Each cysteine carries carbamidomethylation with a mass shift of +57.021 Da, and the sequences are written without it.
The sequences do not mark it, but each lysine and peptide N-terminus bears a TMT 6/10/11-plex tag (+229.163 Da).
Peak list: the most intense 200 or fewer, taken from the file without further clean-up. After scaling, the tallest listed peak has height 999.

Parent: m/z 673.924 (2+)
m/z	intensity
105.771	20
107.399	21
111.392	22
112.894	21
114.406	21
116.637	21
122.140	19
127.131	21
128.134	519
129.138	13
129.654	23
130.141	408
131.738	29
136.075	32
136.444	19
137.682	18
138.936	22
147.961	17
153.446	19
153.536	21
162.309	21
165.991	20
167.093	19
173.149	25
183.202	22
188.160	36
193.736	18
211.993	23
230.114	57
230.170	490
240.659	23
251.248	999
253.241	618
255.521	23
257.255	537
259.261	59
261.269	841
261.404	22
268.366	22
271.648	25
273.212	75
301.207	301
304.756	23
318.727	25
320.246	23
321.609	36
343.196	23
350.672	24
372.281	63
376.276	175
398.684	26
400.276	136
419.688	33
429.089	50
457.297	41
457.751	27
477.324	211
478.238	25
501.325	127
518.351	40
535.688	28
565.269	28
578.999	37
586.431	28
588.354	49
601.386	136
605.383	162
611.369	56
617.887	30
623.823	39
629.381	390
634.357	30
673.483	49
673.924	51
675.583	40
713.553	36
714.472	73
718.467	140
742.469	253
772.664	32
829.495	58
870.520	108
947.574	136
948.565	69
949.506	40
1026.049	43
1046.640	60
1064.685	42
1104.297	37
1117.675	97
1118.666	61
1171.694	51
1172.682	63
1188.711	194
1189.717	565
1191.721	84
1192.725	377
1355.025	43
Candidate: AVTQIQTK 0.99
Modifications: only the fixed ones; Formula: C54[13C]8H109N13[15N]2O17; Calculated monoisotopic mass: 1345.8335 Da; Share of listed intensity explained: 40%; Backbone bonds with an ion: 7 of 7; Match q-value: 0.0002; Species: Mytilus galloprovincialis; Observed mass: 1345.833 Da
Peak labels: reporter 127.13, reporter 128.13, reporter 129.14, reporter 130.14, cleaved tag 230.17, a1 273.21, b1 301.21, int(TQI) 343.20, a2 372.28, y1 376.28, b2 400.28, y2 477.32, b3 501.33, y3-NH3 588.35, a4 601.39, y3 605.38, b4-H2O 611.37, b4 629.38, prec²⁺ 673.92, a5 714.47, y4 718.47, b5 742.47, y5-NH3 829.50, b6 870.52, y6 947.57, y7 1046.64

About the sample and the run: The sample material stems from Mytilus galloprovincialis. Sample details: run type: fraction series; material: gills; mixed conditions: control, solvent control (acetone) and TDCPP 10 µg/L at 7 and 28 days; extract: high pH reversed-phase peptide fraction; fraction: fraction 6. Cleavage enzyme: trypsin. The data come from LTQ Orbitrap Elite.